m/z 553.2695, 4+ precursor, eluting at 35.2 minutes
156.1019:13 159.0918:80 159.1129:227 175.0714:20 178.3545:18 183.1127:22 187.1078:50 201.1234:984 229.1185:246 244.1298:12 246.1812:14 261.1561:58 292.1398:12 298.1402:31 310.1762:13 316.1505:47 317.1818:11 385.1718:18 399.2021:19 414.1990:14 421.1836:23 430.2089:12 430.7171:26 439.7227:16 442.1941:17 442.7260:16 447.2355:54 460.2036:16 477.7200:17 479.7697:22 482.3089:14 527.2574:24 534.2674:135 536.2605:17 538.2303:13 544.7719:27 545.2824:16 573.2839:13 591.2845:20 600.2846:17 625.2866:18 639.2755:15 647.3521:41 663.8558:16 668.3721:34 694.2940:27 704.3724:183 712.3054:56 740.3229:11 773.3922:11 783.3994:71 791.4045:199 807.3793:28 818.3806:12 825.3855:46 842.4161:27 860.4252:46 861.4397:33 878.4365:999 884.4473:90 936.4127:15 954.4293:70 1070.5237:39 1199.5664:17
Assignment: SVPGHEFGSIEWTDGEHVVK [high]
Formula: C99H144N26O32
Calculated mass: 2209.0440 Da
Precursor mass error: +2.2 ppm
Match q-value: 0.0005
Peptide ends: one end was not made by the enzyme
Residues whose order the peaks leave open: S1-V2, P3-I10, G15-E16, H17-V18, V19-K20
Annotation: y2 +VK = 246.18, y4 +HV = 482.31, y6 +GE = 668.37, y7 +D = 783.40, y8 +T = 884.45, y8++ = 442.73, y9 +W = 1070.52, y10 +E = 1199.57, y10++ = 600.28, b2 +SV = 187.11, y9-NH3++ = 527.26, y10-H2O++ = 591.28, a2 = 159.11, immonium W = 159.09

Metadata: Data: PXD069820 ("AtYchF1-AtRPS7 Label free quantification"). organism=Arabidopsis thaliana. Recorded for this sample: material: whole seedlings; time: 11 days old. The peptides result from digestion with trypsin. Setup: Orbitrap Fusion Lumos, HCD.